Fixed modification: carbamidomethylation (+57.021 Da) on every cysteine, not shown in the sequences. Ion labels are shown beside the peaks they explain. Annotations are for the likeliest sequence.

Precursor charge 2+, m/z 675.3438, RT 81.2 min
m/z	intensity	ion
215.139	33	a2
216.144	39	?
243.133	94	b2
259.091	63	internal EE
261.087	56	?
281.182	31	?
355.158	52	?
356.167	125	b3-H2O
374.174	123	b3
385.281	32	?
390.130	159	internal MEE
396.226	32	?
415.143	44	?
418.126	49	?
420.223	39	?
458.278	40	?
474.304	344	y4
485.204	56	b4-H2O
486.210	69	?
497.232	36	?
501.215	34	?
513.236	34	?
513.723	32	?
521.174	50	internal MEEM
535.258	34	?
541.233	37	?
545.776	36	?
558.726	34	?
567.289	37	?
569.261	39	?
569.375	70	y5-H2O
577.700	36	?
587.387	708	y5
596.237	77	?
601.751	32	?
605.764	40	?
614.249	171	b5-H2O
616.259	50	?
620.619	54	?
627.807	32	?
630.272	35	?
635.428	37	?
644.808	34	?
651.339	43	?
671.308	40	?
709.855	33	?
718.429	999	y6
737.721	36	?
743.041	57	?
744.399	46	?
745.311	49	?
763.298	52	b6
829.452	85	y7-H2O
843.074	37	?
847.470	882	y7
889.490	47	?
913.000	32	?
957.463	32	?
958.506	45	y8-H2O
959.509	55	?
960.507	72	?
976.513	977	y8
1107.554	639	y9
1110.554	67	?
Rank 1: ELMEEMISVIR
Reliability: very strong, 99%
Calculated mass: 1348.6731 Da; Mass error: -0.0 ppm; Cleavages seen: 6 of 10; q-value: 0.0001; Stretches of unproven order: E1-L2, S8-R11

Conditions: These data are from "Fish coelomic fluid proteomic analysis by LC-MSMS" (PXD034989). Proteins were subjected to digestion with trypsin. Instrument | timsTOF Pro.